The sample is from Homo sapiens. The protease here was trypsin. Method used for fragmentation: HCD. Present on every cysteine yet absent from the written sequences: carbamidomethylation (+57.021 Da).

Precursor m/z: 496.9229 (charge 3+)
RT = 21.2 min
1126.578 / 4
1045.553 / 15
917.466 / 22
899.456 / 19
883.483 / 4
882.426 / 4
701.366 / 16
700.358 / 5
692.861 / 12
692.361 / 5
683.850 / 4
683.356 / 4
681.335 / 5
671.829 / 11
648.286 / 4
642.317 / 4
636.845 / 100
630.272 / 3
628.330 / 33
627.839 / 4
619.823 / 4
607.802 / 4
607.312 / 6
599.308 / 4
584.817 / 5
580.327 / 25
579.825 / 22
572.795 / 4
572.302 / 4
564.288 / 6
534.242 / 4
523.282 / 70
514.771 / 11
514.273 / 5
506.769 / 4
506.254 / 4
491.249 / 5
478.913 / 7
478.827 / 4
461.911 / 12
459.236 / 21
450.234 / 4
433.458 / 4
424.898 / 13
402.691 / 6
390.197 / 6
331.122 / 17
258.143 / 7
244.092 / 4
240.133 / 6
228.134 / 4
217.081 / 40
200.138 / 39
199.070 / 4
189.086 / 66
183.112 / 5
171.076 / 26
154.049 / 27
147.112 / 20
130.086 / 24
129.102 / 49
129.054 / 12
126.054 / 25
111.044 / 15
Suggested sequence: SENIKLREENEK [almost certain]
Mods: none
Chemical formula: C61H105N19O24
Theoretical neutral mass: 1487.7580 Da
Error: -7.5 ppm
Backbone bonds with an ion: 10 of 11
Source protein: Coiled-coil domain-containing protein 89 (CCDC89, Q8N998)
Residues whose order the peaks leave open: none
Fragment annotation: 129.102: y1-H2O, 130.086: y1-NH3, 147.112: y1, 189.086: a2, 199.070: b2-H2O, 200.138: int NI-CO, 217.081: b2, 228.134: int NI, 244.092: int EN, 258.143: y2-H2O, 331.122: b3, 390.197: y3, 402.691: y6++, 424.898: y10+++, 450.234: y7-H2O++, 459.236: y7++, 491.249: precursor-NH3+++, 514.273: y8-H2O++, 514.771: y8-NH3++, 523.282: y8++, 572.302: b5, 579.825: y9++, 580.327: y9++ 13C, 607.312: b10++, 627.839: y10-H2O++, 628.330: y10-NH3++, 630.272: y5-H2O, 636.845: y10++, 648.286: y5, 671.829: b11++, 692.361: y11-H2O++, 692.861: y11-NH3++, 701.366: y11++, 899.456: y7-H2O, 917.466: y7, 1045.553: y8